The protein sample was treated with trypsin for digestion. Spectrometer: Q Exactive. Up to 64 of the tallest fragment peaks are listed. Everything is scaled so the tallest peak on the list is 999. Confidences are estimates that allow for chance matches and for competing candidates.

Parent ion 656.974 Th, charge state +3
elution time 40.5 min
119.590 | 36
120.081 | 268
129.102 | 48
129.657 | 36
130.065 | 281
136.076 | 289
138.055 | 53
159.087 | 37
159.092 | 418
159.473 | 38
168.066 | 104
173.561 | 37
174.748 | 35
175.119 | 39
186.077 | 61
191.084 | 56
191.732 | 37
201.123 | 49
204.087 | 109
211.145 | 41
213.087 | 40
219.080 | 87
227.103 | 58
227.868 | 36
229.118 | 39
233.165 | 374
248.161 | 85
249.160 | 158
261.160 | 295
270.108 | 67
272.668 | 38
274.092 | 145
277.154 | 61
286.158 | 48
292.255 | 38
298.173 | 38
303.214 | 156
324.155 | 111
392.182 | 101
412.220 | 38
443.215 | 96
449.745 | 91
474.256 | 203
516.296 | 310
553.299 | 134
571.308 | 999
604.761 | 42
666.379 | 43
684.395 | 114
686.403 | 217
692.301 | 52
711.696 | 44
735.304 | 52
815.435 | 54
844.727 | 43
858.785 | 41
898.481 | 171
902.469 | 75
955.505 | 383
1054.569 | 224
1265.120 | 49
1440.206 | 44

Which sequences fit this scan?
YLDMTEQWSMLPPETK
Confidence: 0.99

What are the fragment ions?
129.102	y1-H2O
136.076	imm. Y
159.092	imm. W
229.118	y4-NH3^2
248.161	y2
249.160	a2
277.154	b2
286.158	y5^2
324.155	internal-PPE
392.182	b3
474.256	y4
553.299	y5-H2O
571.308	y5
666.379	y6-H2O
684.395	y6
735.304	b6-H2O
815.435	y7
902.469	y8

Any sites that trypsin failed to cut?
None were missed.

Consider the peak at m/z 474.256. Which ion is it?
That's y4 at m/z 474.256, in other words the last 4 residues (PETK), charge 1+.

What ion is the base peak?
That peak, m/z 571.308, is y5: the last 5 residues (PPETK), charge 1+.

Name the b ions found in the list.
b2 and b3.